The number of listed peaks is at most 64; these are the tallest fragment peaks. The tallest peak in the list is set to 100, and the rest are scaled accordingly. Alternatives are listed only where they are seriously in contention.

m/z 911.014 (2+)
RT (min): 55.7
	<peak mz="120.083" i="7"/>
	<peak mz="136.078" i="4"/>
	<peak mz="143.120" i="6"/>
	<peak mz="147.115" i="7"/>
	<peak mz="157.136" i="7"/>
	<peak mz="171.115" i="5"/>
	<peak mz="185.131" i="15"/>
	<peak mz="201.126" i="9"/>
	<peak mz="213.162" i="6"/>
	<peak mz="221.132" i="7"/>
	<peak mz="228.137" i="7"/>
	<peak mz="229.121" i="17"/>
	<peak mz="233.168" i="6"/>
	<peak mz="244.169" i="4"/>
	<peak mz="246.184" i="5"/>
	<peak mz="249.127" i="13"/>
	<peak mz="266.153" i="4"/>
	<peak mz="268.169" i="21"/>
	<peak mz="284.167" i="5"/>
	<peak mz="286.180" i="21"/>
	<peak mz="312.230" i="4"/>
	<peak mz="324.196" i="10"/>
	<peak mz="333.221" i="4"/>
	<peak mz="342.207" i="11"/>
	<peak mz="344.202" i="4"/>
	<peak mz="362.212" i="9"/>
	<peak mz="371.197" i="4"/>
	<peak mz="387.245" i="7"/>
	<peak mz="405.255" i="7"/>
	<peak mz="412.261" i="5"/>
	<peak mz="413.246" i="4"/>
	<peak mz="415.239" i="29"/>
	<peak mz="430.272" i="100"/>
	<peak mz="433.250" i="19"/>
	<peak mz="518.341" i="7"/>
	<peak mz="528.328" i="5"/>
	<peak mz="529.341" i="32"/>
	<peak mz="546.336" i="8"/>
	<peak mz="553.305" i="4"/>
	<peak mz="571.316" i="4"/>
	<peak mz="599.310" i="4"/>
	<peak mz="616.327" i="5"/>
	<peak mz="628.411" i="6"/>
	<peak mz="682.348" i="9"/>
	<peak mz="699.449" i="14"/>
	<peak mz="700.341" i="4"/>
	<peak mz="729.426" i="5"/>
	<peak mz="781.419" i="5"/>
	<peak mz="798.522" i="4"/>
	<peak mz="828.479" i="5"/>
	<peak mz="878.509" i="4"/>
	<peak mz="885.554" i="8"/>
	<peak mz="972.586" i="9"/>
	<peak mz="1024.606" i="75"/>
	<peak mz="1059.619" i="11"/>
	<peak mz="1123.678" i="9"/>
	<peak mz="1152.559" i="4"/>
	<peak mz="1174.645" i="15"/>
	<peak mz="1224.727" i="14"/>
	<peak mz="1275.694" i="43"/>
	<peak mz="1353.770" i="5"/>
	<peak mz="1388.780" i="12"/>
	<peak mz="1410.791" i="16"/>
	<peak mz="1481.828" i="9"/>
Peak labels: 147.115: y1, 246.184: y2, 333.221: y3, 430.272: y4, 529.341: y5, 628.411: y6, 699.449: y7, 798.522: y8, 885.554: y9, 972.586: y10, 1059.619: y11, 1174.645: y12, 1275.694: y13, 1388.780: y14, 185.131: b2, 286.180: b3, 433.250: b4, 546.336: b5, 412.261: y4-H2O, 413.246: y4-NH3, 268.169: b3-H2O, 415.239: b4-H2O, 528.328: b5-H2O, 157.136: a2, 405.255: a4, 518.341: a5, 143.120: int(VA-CO), 171.115: int(VA), 221.132: int(TF-CO), 249.127: int(TF), 344.202: int(LTF-H2O), 362.212: int(LTF), 120.083: Imm-F
First choice: ALTFITDSSSVAVVPSVK (99%)
Explained intensity: 63%
Cleavages seen: 16 of 17
Taxon: Carnobacterium maltaromaticum
Observed mass: 1820.013 Da

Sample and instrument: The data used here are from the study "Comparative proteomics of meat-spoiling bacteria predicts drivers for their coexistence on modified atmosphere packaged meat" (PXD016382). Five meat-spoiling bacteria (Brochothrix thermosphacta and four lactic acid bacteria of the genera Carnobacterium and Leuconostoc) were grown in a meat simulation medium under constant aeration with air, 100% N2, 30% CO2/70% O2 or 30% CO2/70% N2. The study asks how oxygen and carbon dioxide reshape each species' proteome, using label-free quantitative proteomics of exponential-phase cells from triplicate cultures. The peptides result from digestion with trypsin. Fragmentation by HCD; spectra measured on Q Exactive HF-X.